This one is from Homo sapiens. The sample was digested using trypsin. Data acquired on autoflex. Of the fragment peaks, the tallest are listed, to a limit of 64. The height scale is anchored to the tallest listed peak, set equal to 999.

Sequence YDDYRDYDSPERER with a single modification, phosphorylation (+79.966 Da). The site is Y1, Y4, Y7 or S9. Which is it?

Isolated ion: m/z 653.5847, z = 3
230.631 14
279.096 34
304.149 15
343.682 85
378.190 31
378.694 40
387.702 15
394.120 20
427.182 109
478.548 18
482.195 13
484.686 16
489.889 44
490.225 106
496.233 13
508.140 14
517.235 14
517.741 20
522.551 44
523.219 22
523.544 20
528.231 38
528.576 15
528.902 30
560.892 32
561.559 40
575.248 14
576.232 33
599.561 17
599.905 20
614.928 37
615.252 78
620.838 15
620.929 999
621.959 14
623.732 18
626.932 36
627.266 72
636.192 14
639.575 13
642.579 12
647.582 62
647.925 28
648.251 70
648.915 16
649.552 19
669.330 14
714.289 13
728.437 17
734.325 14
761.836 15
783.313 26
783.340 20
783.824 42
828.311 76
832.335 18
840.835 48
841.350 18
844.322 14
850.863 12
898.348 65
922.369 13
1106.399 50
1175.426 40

y6++ at 427.182, y7++ at 484.686 and b8 at 1106.399: consistent with S9, not with Y7. A modification at S9 accounts for y6++ at 427.182, y9++ at 623.732 and b8 at 1106.399, whereas one at Y4 does not. Checked against y6++ at 427.182, y13++ at 898.348 and b8 at 1106.399: S9 fits, no fit for Y1. S9 carries the modification: YDDYRDYDS(ph)PERER.

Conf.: firm
Fragment annotation: 620.929 parent-H3PO4+++; 427.182 y6++; 343.682 y5++; 828.311 b6; 898.348 y13++; 647.582 parent-H2O+++; 1106.399 b8; 840.835 y12++; 522.551 y11+++; 1175.426 b9-H3PO4; 279.096 b2; 560.892 y12+++; 378.190 y6-H3PO4++; 647.925 parent-NH3+++; 783.313 y11++; 394.120 b3; 623.732 y9++; 832.335 y12-NH3++; 484.686 y7++; 517.235 y8-H3PO4++; 230.631 y3++; 734.325 y11-H3PO4++; 669.330 y5-NH3